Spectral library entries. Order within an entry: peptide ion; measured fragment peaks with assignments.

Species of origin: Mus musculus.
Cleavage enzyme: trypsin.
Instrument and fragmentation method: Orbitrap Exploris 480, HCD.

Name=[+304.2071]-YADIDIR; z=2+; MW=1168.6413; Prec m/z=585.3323
M/Z, RelativeIntensity, annotation
136.077, 3, immonium Y
156.114, 4, 
158.094, 4, y1-NH3
175.120, 24, y1
201.125, 2, DI-CO internal
226.607, 7, 
226.615, 4, 
229.120, 2, DI internal
230.171, 2, 
233.182, 1, 
253.168, 2, 
271.178, 8, y2-NH3
288.205, 100, y2
305.216, 3, whole tag
344.147, 1, DID internal
386.206, 3, y3-NH3
403.232, 2, y3
415.185, 1, ADID internal
440.286, 2, a1
468.281, 5, b1
516.318, 11, y4
539.319, 3, b2
618.384, 1, 
631.344, 2, y5
654.346, 15, b3
767.431, 1, b4
781.447, 1, 
882.459, 17, b5
940.493, 2, 
991.495, 2, 
996.509, 1, 
1007.527, 3, 
1008.519, 7, 
1009.519, 10, 
1012.529, 6, 
1013.531, 7, 
1014.537, 10, 
Probability correct: 99%

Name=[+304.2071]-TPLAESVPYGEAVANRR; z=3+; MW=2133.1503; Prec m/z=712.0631
M/Z, RelativeIntensity, annotation
175.120, 52, y1
183.150, 19, PL-CO internal
201.088, 19, AE internal
211.145, 17, PL internal
226.614, 22, 
233.130, 30, 
270.110, 21, 
282.183, 16, PLA internal
343.709, 20, y6(2+)
344.224, 21, 
406.265, 96, b1
411.226, 22, PLAE internal
552.371, 18, 
566.800, 77, y10(2+)
567.301, 92, y10(2+)+i
616.403, 100, b3
653.420, 20, 
659.851, 16, y12(2+)
660.352, 24, y12(2+)+i
687.442, 62, b4
806.427, 42, 
816.485, 37, b5
855.448, 27, y8-NH3
864.961, 23, y16(2+)
865.462, 89, 
885.506, 47, b6-H2O
903.517, 49, b6
958.480, 29, 
976.491, 37, 
987.023, 19, 
987.523, 42, 
988.022, 61, 
990.029, 69, 
1018.513, 16, y9-NH3
1072.558, 16, 
1073.561, 19, 
1115.567, 73, y10-NH3
1116.569, 94, y10-NH3+i
1132.593, 60, y10
1133.596, 73, y10+i
Probability correct: 99%